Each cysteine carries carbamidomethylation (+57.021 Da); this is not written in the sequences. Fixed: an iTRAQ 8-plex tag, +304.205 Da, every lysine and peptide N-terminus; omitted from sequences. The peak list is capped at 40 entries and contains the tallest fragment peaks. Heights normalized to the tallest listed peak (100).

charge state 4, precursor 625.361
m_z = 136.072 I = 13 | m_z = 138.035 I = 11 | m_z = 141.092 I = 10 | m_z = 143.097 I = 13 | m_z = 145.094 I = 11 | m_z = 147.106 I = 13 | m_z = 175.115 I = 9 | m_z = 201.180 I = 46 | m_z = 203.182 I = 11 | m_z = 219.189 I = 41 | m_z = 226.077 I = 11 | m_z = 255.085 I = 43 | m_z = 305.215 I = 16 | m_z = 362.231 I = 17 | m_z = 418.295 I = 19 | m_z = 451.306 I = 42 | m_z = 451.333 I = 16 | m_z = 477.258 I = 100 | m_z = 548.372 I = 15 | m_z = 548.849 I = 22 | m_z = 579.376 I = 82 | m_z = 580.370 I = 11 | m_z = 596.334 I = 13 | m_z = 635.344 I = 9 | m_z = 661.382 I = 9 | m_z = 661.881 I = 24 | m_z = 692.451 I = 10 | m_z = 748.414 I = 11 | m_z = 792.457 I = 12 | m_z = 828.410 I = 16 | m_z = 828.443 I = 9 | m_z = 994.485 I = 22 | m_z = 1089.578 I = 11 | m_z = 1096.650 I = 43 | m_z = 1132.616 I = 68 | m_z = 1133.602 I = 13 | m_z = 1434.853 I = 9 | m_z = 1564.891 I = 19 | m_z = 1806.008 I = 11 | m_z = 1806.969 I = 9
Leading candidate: LKMDPELENQIGAK (probable, 90%)
PTMs: only the fixed ones
Molecular formula: C89[13C]21H188N27[15N]3O32S
Monoisotopic mass: 2497.4342 Da
Source protein: Formate dehydrogenase, mitochondrial (Ahy_A05g022553, A0A444Z225)
Residues: 228-241
Measured neutral mass: 2497.415 Da
Fragment annotation:
y3 579.376
y4 692.451
b1 418.295
b4 1096.650
b6^2 661.881
b8 1564.891
b10 1806.969

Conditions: The sample was sourced from Arachis hypogaea. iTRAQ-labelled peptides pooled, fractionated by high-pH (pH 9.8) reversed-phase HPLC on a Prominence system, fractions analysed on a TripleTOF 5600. The proteins had been digested by trypsin. The spectra were recorded on TripleTOF 5600.